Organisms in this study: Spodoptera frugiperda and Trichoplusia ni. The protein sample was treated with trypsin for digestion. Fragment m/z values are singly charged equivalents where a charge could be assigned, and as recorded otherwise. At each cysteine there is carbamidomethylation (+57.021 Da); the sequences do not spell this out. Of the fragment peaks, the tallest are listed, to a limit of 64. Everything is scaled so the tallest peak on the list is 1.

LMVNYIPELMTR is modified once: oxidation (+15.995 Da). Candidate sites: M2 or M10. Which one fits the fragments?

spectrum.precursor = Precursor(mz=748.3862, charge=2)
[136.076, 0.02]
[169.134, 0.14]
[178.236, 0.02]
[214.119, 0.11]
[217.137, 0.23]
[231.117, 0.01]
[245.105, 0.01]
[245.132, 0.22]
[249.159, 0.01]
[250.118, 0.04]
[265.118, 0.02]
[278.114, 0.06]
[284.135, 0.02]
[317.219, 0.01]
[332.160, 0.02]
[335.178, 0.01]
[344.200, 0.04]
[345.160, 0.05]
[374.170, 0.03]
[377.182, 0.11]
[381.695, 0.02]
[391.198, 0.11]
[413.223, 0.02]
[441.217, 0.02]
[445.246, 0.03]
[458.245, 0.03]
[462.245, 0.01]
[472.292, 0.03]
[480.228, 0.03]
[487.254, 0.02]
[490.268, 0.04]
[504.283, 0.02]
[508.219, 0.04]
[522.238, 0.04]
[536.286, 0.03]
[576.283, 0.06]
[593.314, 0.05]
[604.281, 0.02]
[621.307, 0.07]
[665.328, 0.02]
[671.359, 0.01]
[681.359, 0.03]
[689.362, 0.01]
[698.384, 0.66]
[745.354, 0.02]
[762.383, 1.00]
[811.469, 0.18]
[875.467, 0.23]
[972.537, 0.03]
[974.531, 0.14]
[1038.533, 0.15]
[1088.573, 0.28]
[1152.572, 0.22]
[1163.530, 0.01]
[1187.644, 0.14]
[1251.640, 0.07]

Modified at M10: LMVNYIPELM(+15.99)TR. With the modification on M10 there is a fit to b2 at 245.132, y6 at 762.383 and y7 at 875.467; with it on M2 there is not.

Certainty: very strong, 99%
Explained peaks: 136.076 immonium Y, 214.119 int VN, 217.137 a2, 231.117 int MV, 245.132 b2, 250.118 int NY-CO, 278.114 int NY, 344.200 b3, 345.160 int MVN, 377.182 int VNY, 381.695 y6^2, 391.198 int NYI, 441.217 b4-NH3, 458.245 b4, 472.292 y4-CH4SO, 490.268 int VNYI, 508.219 int MVNY, 536.286 y4, 593.314 a5, 604.281 b5-NH3, 621.307 b5, 665.328 y5, 698.384 y6-CH4SO, 745.354 y6-NH3, 762.383 y6, 811.469 y7-CH4SO, 875.467 y7, 974.531 y8-CH4SO, 1038.533 y8, 1088.573 y9-CH4SO, 1152.572 y9, 1187.644 y10-CH4SO, 1251.640 y10